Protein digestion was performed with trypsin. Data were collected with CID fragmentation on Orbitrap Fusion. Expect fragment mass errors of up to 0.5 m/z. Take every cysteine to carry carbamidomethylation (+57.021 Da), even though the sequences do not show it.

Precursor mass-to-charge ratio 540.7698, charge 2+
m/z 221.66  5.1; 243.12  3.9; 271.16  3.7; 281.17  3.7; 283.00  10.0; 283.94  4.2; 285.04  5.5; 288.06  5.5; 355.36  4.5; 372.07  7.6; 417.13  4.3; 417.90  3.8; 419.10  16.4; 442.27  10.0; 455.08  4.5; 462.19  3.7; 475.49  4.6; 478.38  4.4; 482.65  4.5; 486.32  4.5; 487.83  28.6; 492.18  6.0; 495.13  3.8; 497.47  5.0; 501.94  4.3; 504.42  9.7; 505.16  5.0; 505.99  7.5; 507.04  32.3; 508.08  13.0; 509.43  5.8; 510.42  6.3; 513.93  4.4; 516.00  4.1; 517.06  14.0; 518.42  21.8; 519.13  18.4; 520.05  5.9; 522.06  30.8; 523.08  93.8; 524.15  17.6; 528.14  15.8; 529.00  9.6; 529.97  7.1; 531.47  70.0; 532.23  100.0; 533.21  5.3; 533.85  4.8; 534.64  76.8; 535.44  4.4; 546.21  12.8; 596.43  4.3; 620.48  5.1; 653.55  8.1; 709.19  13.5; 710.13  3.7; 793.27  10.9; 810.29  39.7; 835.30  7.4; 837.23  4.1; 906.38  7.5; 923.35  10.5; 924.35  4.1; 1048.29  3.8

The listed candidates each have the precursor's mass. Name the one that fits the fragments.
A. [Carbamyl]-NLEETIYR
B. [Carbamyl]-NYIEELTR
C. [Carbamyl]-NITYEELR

Candidate C.

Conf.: 0.85
Interpreted peaks: 243.12 is a(2), 288.06 is y(2), 372.07 is b(3), 417.13 is y(3), 462.19 is y(7)++, 517.06 is b(4)-H2O, 528.14 is y(4)-H2O, 531.47 is precursor-H2O++, 546.21 is y(4), 709.19 is y(5), 710.13 is y(5) M+1, 793.27 is b(6), 810.29 is y(6), 923.35 is y(7), 924.35 is y(7) M+1